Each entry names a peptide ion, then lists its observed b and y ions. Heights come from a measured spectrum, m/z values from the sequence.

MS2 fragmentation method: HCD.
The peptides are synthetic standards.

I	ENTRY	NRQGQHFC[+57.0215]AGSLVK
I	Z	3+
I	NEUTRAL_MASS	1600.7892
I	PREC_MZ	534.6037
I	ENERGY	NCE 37
147.113 100% <y_1>
246.181 19% <y_2>
361.178 50% <b_6 2+>
434.712 33% <b_7 2+>
456.231 24% <b_4>
514.728 42% <b_8 2+>
550.246 16% <b_9 2+>
578.757 48% <b_10 2+>
584.290 59% <b_5>
622.273 41% <b_11 2+>
721.349 38% <b_6>
734.387 18% <y_7>
881.455 13% <y_8>

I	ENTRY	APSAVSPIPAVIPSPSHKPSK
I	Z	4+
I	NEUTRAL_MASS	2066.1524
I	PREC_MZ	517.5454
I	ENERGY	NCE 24
147.113 6% <y_1>
169.097 11% <b_2>
331.198 3% <y_3>
390.722 3% <y_7 2+>
426.235 4% <b_5>
448.926 100% <y_13 3+>
482.764 24% <y_9 2+>
513.267 15% <b_6>
539.306 6% <y_10 2+>
588.840 7% <y_11 2+>
610.320 12% <b_7>
624.359 5% <y_12 2+>
672.885 63% <y_13 2+>
723.404 19% <b_8>
964.521 9% <y_9>
990.562 3% <b_11>

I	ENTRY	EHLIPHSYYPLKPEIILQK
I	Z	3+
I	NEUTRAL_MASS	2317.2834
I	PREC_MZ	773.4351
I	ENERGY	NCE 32
147.113 14% <y_1>
267.109 69% <b_2>
275.171 12% <y_2>
364.198 3% <b_6 2+>
380.193 100% <b_3>
388.255 16% <y_3>
407.714 4% <b_7 2+>
420.763 3% <y_7 2+>
484.811 3% <y_8 2+>
489.246 6% <b_8 2+>
493.277 18% <b_4>
501.340 6% <y_4>
570.777 10% <b_9 2+>
589.879 6% <y_10 2+>
614.424 3% <y_5>
619.304 3% <b_10 2+>
671.411 2% <y_11 2+>
675.846 2% <b_11 2+>
739.893 2% <b_12 2+>
840.519 51% <y_7>
864.988 8% <y_14 2+>
913.514 52% <y_15 2+>
968.614 6% <y_8>
970.056 9% <y_16 2+>
1026.598 3% <y_17 2+>
1081.698 3% <y_9>
1140.547 12% <b_9>
1178.751 29% <y_10>
1341.814 3% <y_11>
1350.684 3% <b_11>
1591.909 3% <y_13>

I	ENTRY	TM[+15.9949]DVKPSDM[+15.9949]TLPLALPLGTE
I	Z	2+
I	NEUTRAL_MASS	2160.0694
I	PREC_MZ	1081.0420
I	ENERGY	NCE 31
148.060 4% <y_1>
249.090 3% <b_2>
306.130 5% <y_3>
364.117 6% <b_3>
419.214 4% <y_4>
463.186 7% <b_4>
516.266 100% <y_5>
569.741 3% <b_10 2+>
591.281 2% <b_5>
626.283 4% <b_11 2+>
629.350 13% <y_6>
674.810 2% <b_12 2+>
700.388 1% <y_7>
731.352 2% <b_13 2+>
766.870 3% <b_14 2+>
775.365 1% <b_7>
871.939 1% <b_16 2+>
890.392 3% <b_8>
910.524 8% <y_9>
1138.475 2% <b_10>
1251.560 13% <b_11>
1461.696 2% <b_13>
1532.734 3% <b_14>
1645.818 7% <b_15>

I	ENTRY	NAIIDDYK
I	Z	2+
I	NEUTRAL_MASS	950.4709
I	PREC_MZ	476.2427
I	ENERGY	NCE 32
147.113 18% <y_1>
186.087 57% <b_2>
299.171 33% <b_3>
310.176 77% <y_2>
327.161 2% <y_5 2+>
383.703 3% <y_6 2+>
425.203 24% <y_3>
540.230 47% <y_4>
653.314 100% <y_5>
766.398 62% <y_6>
837.435 10% <y_7>